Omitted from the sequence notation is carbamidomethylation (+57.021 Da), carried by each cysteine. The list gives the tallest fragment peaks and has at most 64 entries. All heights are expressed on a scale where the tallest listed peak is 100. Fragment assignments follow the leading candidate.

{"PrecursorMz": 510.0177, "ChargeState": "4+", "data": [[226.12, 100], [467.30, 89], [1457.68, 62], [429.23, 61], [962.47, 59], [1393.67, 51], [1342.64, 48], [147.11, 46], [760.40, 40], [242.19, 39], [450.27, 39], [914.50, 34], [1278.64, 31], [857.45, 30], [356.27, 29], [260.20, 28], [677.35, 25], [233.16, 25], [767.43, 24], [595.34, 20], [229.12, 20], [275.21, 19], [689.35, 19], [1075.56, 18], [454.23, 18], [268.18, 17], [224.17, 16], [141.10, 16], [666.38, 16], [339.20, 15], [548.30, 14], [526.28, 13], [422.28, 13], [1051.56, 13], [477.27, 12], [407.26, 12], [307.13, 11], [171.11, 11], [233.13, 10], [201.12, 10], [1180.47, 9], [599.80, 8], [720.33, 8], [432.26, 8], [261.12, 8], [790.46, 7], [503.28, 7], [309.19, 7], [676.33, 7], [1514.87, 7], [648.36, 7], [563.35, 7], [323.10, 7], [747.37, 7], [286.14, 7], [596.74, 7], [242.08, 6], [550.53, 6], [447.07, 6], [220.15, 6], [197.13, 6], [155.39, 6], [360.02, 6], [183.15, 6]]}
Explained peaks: 147.11 -> y1 +K, 260.20 -> y2 +L, 407.26 -> y3 +F, 595.34 -> y5 +ST, 666.38 -> y6 +A, 767.43 -> y7 +T, 914.50 -> y8 +F, 1051.56 -> y9 +H, 526.28 -> y9(2+), 599.80 -> y10(2+) +M[+15.9949], 1342.64 -> y12 +GS, 1457.68 -> y13 +D, 242.19 -> b2 +KL, 467.30 -> b4 +PQ, 648.36 -> y6-18, 1278.64 -> y12-64, 1393.67 -> y13-64, 720.33 -> y13-18(2+), 224.17 -> b2-18, 450.27 -> b4-17, 563.35 -> b5-17, 339.20 -> b6-18(2+), 201.12 -> internal-ID-28, 226.12 -> internal-PQ, 229.12 -> internal-ID, 286.14 -> internal-IDG, 454.23 -> internal-PQID
Proposed peptide: KLPQIDGSM[+15.9949]HFTASTFLK (0.99)
Monoisotopic mass: 2036.0401 Da
Precursor error: +0.8 ppm
Backbone bonds with an ion: 13 of 17
Source protein: Uncharacterized lipoprotein YddW, UPF0748 family (SAMN05444388_102369, A0A1M5J3A6)
Residues: 357-374
Species: Flavobacterium johnsoniae
Precursor neutral mass: 2036.042 Da
Order taken from the database: K1-L2, P3-Q4, G7-S8, S14-T15

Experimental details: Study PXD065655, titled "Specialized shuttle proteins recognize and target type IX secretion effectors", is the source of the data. The biological material was derived from Flavobacterium johnsoniae. Sample conditions: strain: CJ1827 (streptomycin-resistant derivative of ATCC 17061); material: cell lysate; medium: Casitone Yeast Extract (CYE); extract: anti-GFP co-immunoprecipitation after DSSO cross-linking. Protein cleavage by trypsin. Spectra from Q Exactive Plus. Peaks come from MaxQuant's processed lists, in which most multiply charged fragments are given as 1+.